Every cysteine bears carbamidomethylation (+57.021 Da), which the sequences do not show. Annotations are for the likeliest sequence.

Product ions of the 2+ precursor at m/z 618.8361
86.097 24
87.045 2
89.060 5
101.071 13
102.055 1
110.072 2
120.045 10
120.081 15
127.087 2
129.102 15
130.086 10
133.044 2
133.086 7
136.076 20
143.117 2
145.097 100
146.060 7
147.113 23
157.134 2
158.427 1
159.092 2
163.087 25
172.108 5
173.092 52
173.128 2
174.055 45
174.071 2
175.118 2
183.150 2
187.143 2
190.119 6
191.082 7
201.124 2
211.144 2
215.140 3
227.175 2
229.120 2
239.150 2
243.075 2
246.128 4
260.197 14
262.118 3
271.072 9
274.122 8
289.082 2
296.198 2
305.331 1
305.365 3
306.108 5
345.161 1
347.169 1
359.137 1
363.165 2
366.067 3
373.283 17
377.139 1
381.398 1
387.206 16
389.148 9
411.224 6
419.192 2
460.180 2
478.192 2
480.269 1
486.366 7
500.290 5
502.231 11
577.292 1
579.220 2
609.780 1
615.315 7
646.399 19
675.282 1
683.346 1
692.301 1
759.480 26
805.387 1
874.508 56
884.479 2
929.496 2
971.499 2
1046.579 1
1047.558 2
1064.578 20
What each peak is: 147.113: y1 +K | 260.197: y2 +L | 373.283: y3 +L | 486.366: y4 +I | 646.399: y5 +C | 759.480: y6 +L | 874.508: y7 +D | 1064.578: y8 +W[+3.9949] | 173.092: b2 +TA | 363.165: b3 +W[+3.9949] | 478.192: b4 +D | 129.102: y1-H2O | 130.086: y1-NH3 | 1046.579: y8-H2O | 1047.558: y8-NH3 | 345.161: b3-H2O | 460.180: b4-H2O | 145.097: a2 | 201.124: internal-DL-CO | 227.175: internal-IL | 229.120: internal-DL | 246.128: internal-LC-CO | 262.118: internal-AW[+3.9949] | 274.122: internal-LC | 306.108: internal-W[+3.9949]D | 387.206: internal-LCI | 389.148: internal-DLC | 419.192: internal-W[+3.9949]DL | 500.290: internal-LCIL | 502.231: internal-DLCI | 579.220: internal-W[+3.9949]DLC | 86.097: imm. L/I | 133.044: imm. C(cam) | 159.092: imm. W
Leading candidate: TAW[+3.9949]DLCILLK
Confidence: 0.90
Lower-ranked matches: nothing close
Molecular formula: C56H93N13O16S | Mass error: -0.6 ppm | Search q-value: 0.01 | Protein: Ornithine aminotransferase (BJF96_g1823, A0A2J8F4Y4) | Taxon: Verticillium dahliae

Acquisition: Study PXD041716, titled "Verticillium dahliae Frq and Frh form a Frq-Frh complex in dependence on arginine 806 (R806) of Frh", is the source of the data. Source species: Verticillium dahliae JR2. Experimental condition: strain: JR2; material: mycelium; medium: simulated xylem medium; time: 2 days; extract: GFP pull-down eluate. The digesting enzyme was trypsin. MS instrument: Q Exactive HF. Fragments with a clear isotope pattern were recalculated as singly charged ions.